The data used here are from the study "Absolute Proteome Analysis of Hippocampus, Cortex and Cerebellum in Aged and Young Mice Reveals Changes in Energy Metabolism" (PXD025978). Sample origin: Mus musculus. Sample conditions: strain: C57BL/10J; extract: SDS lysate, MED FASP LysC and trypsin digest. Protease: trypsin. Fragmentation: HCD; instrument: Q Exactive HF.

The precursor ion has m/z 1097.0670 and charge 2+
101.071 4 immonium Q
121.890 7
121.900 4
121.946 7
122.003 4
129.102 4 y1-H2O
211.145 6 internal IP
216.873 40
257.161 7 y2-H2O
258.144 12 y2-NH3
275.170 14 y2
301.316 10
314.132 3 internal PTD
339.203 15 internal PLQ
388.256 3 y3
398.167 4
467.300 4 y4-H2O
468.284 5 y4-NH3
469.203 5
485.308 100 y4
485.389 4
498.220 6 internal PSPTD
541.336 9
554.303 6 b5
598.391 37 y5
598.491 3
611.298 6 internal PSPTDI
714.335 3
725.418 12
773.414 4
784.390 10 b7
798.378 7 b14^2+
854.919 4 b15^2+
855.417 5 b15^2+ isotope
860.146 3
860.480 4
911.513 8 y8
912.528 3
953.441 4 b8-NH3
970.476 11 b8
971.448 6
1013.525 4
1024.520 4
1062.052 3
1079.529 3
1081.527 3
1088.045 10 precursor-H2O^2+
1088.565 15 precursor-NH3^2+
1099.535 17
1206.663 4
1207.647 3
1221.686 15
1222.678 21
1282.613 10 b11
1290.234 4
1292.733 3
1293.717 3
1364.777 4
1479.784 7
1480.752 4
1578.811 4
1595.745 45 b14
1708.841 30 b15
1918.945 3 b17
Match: APTQRTEWQPSPTDIPLQK (confidence 90%)
Formula: C97H153N27O31
Calculated mass: 2192.1226 Da
Bond coverage: 8 of 18
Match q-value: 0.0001
Source protein: Ankyrin-2 (Ank2, Q8C8R3)
Residues: 3305-3323
Residues the ladder does not order: A1-R5, T6-E7, Q9-S11, P12-D14, Q18-K19
Likely also present: DAAGTAQVDAAPVASAAPSPPVTK, 2+, precursor 1096.57. Ions: y5 541.336, y7 725.418, b11 971.448, y13 1221.686